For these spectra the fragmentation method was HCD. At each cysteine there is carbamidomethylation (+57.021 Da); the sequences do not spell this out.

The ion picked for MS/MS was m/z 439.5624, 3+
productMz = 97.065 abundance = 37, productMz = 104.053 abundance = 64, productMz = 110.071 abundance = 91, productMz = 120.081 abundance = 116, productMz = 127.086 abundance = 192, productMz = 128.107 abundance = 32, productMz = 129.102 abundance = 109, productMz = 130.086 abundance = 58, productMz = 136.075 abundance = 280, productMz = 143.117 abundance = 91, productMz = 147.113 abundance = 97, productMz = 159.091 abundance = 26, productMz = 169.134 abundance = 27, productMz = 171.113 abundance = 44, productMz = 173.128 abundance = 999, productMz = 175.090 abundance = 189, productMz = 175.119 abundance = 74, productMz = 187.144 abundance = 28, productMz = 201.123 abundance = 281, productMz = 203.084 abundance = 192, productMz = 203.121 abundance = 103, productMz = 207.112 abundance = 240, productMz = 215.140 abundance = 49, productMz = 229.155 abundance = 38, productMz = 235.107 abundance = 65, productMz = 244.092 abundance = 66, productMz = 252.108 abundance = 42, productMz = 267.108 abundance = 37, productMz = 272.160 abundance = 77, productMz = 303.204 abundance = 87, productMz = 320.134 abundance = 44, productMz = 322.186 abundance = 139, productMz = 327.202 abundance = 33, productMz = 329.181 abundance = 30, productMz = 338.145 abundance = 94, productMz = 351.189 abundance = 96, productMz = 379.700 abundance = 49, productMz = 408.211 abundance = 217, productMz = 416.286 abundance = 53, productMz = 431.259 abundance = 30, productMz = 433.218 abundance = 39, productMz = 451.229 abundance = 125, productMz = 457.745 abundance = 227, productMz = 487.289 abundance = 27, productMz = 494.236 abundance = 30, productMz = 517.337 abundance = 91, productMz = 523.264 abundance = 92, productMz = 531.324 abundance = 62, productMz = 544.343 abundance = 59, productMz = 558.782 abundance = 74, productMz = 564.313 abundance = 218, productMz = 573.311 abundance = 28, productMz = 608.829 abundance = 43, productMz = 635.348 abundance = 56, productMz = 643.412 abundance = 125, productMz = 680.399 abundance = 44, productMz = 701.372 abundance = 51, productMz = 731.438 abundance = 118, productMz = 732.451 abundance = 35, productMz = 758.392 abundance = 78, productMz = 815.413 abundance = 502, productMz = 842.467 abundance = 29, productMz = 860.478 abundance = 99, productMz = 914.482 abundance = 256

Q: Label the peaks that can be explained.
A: {"104.053": "imm M", "110.071": "imm H", "120.081": "imm F", "173.128": "a2", "175.090": "AM-CO internal", "175.119": "y1", "201.123": "b2", "203.084": "AM internal", "252.108": "GGH internal", "272.160": "b3", "322.186": "y2", "351.189": "y5++", "379.700": "y6++", "408.211": "y7++", "433.218": "y3-H2O", "451.229": "y3", "457.745": "y8++", "523.264": "y9++", "558.782": "y10++", "564.313": "y4", "701.372": "y5", "758.392": "y6", "815.413": "y7", "914.482": "y8"}

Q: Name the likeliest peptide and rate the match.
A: SLAMVGGHLEFR (prob. 0.99)

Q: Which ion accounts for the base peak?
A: The annotation at m/z 173.128 is a2, which stands for the first 2 residues (SL), charge 1+, minus CO.

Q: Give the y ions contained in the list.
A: y1, y2, y3, y4, y5, y6, y7, y8, y9 and y10.